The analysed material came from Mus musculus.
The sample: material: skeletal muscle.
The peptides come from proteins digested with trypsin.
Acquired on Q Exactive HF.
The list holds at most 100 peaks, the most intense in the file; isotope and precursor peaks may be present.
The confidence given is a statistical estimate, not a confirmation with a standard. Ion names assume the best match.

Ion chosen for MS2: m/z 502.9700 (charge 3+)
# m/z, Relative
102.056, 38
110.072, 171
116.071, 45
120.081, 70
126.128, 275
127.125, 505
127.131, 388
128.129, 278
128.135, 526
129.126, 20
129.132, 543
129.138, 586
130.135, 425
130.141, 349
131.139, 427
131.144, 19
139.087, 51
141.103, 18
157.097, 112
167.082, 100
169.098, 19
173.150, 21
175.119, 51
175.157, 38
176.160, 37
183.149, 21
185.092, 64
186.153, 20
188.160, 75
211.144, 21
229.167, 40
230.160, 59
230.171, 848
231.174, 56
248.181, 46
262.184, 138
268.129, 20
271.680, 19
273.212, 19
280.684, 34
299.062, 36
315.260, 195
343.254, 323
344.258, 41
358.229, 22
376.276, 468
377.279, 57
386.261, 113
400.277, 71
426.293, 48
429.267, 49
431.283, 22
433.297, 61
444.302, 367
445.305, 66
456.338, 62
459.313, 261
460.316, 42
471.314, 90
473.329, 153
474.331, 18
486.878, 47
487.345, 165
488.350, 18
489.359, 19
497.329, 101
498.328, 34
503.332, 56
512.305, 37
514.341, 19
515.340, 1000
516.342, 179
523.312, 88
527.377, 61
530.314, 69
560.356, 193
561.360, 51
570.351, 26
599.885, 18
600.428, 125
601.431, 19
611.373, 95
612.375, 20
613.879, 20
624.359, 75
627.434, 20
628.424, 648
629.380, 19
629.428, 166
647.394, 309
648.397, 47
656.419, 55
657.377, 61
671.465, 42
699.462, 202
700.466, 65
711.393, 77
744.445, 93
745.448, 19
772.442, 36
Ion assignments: 376.276 y_1, 523.312 y_2, 624.359 y_3, 711.393 y_4, 343.254 b_1, 444.302 b_2, 515.340 b_3, 628.424 b_4, 699.462 b_5, 459.313 y_2-CH4SO, 647.394 y_4-CH4SO, 744.445 y_5-CH4SO, 426.293 b_2-H2O, 497.329 b_3-H2O, 315.260 a_1, 487.345 a_3, 600.428 a_4, 671.465 a_5, 141.103 int. AP-CO, 157.097 int. PS-CO, 167.082 int. PS-H2O, 169.098 int. AP, 185.092 int. PS, 230.171 intact tag, 126.128 reporter ion, 127.125 reporter ion, 127.131 reporter ion, 128.129 reporter ion, 128.135 reporter ion, 129.126 reporter ion, 129.132 reporter ion, 129.138 reporter ion, 130.135 reporter ion, 130.141 reporter ion, 131.139 reporter ion, 131.144 reporter ion, 231.174 intact tag isotope, 344.258 b_1 isotope, 377.279 y_1 isotope, 445.305 b_2 isotope, 460.316 y_2-CH4SO isotope, 488.350 a_3 isotope, 498.328 b_3-H2O isotope, 516.342 b_3 isotope, 601.431 a_4 isotope, 629.428 b_4 isotope, 648.397 y_4-CH4SO isotope, 700.466 b_5 isotope, 745.448 y_5-CH4SO isotope
Best hit: (tmt)-ITALAPSTM(ox)K(tmt)
Posterior probability: 99%
Matched intensity: 80% | Backbone bonds with an ion: 9 of 9 | Observed mass: 1505.888 Da | Order not shown by the fragments: none